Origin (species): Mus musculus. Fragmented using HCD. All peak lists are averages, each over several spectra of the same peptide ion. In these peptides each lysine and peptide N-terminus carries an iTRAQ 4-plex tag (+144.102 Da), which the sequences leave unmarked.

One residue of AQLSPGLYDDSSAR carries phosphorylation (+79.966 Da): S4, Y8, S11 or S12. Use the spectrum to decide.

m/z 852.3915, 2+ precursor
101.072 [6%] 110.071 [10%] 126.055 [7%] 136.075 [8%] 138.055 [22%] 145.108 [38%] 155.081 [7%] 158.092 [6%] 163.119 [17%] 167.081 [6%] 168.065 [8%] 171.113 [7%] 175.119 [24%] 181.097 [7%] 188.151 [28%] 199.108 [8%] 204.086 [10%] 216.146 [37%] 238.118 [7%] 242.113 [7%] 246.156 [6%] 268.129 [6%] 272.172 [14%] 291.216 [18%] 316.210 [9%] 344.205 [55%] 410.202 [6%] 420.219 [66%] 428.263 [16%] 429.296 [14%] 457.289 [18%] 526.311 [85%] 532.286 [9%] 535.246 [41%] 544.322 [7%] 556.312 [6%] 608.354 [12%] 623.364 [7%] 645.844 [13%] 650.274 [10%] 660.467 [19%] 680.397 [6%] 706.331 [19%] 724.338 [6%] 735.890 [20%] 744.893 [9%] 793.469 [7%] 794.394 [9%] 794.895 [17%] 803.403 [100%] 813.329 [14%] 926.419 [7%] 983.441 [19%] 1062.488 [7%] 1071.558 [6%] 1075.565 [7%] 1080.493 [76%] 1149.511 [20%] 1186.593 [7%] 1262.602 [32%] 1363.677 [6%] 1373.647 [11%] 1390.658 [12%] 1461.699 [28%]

The observation of y7 at 813.329, y9 at 983.441 and y10 at 1080.493 is consistent with S4 and inconsistent with Y8. S4 fits y4 at 420.219, y5 at 535.246 and y10 at 1080.493; the alternative, S11, fails to. Ion(s) y4 at 420.219, y5 at 535.246 and y10 at 1080.493: match for S4, no match for S12. The modification sits at S4, so the peptide is AQLS(+79.97)PGLYDDSSAR.

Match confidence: 99%
Ion assignments: immonium Q (101.072), immonium Y (136.075), cleaved tag (145.108), internal-PG (155.081), y1-NH3 (158.092), internal-GL (171.113), y1 (175.119), a1 (188.151), b1 (216.146), y2 (246.156), a2 (316.210), b2 (344.205), y4 (420.219), a3 (429.296), b3 (457.289), b4-H3PO4 (526.311), y5 (535.246), b5-H3PO4 (623.364), y6 (650.274), b7-H3PO4 (793.469), precursor-H3PO4^2+ (803.403), y7 (813.329), y8 (926.419), y9 (983.441), y10-H2O (1062.488), b9-H3PO4 (1071.558), y10 (1080.493), y11-H3PO4 (1149.511), b10-H3PO4 (1186.593), y12-H3PO4 (1262.602), y13-H3PO4 (1390.658)